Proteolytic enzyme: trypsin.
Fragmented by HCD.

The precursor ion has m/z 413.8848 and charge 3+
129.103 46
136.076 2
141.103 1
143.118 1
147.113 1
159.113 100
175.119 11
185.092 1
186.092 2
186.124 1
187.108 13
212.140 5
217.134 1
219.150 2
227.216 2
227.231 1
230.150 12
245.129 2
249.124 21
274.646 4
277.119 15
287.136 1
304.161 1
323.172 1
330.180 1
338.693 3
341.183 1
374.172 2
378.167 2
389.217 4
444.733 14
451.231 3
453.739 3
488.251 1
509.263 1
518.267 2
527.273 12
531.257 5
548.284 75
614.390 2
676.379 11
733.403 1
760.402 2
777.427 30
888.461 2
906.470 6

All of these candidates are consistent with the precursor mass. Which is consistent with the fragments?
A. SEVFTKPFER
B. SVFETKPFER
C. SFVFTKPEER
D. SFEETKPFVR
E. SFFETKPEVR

B

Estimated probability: 99%
Labelled peaks:
159.113,a2
175.119,y1
187.108,b2
212.140,internal-TK-H2O
217.134,internal-PF-CO
230.150,internal-TK
245.129,internal-PF
249.124,internal-FE-CO
274.646,y4++
277.119,internal-FE
287.136,y2-NH3
304.161,y2
330.180,y5-NH3++
338.693,y5++
374.172,internal-PFE
378.167,internal-FET
389.217,y6++
444.733,y7-H2O++
451.231,y3
453.739,y7++
518.267,y8-H2O++
527.273,y8++
531.257,y4-NH3
548.284,y4
676.379,y5
760.402,y6-NH3
777.427,y6
888.461,y7-H2O
906.470,y7